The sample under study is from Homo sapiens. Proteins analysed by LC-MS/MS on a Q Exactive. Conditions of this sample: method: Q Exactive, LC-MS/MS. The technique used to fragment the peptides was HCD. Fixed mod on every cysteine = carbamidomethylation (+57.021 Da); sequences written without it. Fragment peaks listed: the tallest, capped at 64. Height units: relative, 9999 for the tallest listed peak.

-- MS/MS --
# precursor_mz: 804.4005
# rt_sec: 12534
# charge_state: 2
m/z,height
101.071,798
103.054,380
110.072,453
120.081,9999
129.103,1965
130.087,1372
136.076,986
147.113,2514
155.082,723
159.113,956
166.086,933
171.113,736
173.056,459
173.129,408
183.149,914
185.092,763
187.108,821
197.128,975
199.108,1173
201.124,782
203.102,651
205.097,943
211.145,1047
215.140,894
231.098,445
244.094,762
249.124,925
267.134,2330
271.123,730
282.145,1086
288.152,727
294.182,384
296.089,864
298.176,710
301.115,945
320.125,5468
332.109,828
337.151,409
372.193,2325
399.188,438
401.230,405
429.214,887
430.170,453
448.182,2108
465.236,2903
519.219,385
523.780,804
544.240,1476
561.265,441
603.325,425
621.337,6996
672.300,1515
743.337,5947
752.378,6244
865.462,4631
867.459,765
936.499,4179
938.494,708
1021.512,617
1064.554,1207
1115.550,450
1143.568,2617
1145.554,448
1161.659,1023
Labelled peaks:
m/z 101.071: immonium Q
m/z 120.081: immonium F
m/z 166.086: y1
m/z 171.113: int PT-CO
m/z 173.056: int GD
m/z 185.092: int TT-H2O
m/z 197.128: a2
m/z 199.108: int PT
m/z 203.102: int TT
m/z 205.097: int FG
m/z 244.094: int DQ
m/z 249.124: y2-H2O
m/z 267.134: y2
m/z 301.115: int GDQ
m/z 320.125: int FGD
m/z 372.193: b3
m/z 429.214: b4
m/z 448.182: int FGDQ
m/z 465.236: y4
m/z 523.780: y9-H2O(2+)
m/z 544.240: b5
m/z 603.325: y5-H2O
m/z 621.337: y5
m/z 672.300: b6
m/z 743.337: b7
m/z 752.378: y6
m/z 865.462: y7
m/z 936.499: y8
m/z 1064.554: y9
m/z 1143.568: b10
Assignment: [-17.0265]-QIFGDQALMRPTTF - almost certain, 99%
Calculated mass: 1606.7814 Da; Error: +3.2 ppm; Protein: Regulator of MON1-CCZ1 complex (RMC1, Q96DM3); Species: Homo sapiens; Residues whose order the peaks leave open: Q1-F3, P11-T12